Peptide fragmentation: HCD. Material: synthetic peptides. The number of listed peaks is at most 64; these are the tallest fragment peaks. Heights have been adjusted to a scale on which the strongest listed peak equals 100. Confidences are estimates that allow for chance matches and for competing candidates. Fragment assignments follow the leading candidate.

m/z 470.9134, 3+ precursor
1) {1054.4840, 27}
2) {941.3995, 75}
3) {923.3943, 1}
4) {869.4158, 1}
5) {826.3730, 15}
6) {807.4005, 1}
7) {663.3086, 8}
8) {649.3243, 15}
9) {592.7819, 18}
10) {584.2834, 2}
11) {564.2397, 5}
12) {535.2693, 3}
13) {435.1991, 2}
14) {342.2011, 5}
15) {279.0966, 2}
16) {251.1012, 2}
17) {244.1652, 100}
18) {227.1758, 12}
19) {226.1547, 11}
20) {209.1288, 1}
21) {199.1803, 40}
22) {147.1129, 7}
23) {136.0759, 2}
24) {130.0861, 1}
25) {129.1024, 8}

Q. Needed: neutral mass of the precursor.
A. Taking the proton mass 1.00728 off the m/z and then multiplying by 3 gives 1409.718 Da.

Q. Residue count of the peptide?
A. It has 11 residues.

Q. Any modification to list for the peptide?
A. No, there is none to report.

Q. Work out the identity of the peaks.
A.
| m/z | ion |
|---|---|
| 147.1129 | y1 +K |
| 244.1652 | y2 +P |
| 807.4005 | y6 |
| 535.2693 | y8 2+ +YV |
| 592.7819 | y9 2+ +D |
| 649.3243 | y10 2+ +L |
| 227.1758 | b2 +LL |
| 342.2011 | b3 +D |
| 584.2834 | b9 2+ |
| 129.1024 | y1-H2O |
| 130.0861 | y1-NH3 |
| 226.1547 | y2-H2O |
| 199.1803 | a2 |
| 251.1012 | int DY-CO |
| 279.0966 | int DY |
| 435.1991 | int RYD |
| 564.2397 | int ERYD |
| 136.0759 | imm. Y |

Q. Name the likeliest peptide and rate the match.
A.
1. LLDYVERYDPK: 99%